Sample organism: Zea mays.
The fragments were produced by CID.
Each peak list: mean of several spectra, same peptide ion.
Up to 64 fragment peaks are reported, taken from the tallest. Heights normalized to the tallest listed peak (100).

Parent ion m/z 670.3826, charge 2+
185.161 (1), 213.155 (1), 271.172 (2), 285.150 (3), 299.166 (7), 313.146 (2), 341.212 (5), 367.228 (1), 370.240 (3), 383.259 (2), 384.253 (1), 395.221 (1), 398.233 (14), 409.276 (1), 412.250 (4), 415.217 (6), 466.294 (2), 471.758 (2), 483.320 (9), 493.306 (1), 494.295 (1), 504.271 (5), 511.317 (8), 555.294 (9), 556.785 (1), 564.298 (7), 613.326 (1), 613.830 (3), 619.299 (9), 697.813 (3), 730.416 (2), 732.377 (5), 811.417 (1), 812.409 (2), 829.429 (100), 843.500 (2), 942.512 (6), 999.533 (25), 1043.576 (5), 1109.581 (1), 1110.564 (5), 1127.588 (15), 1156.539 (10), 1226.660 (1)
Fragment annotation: 829.429 is y7, 999.533 is y9, 1127.588 is y10, 398.233 is b4, 555.294 is y10-H2O++, 619.299 is y5, 483.320 is a5, 511.317 is b5, 564.298 is y10++, 299.166 is internal QGL, 942.512 is y8, 415.217 is y7++, 504.271 is y4, 341.212 is b3, 1110.564 is y10-NH3, 732.377 is y6, 370.240 is a4, 285.150 is internal VQG, 613.830 is y11++, 471.758 is y8++, 812.409 is y7-NH3, 811.417 is y7-H2O, 493.306 is b5-H2O, 494.295 is b5-NH3, 1226.660 is y11, 213.155 is b2, 185.161 is a2, 1109.581 is y10-H2O
Plausible peptides: {"IVQGLPIDELSR": "very high, 99%"}
Modifications: none
Elemental formula: C59H102N16O19
Calculated monoisotopic mass: 1338.7507 Da
Backbone bonds with an ion: 8 of 11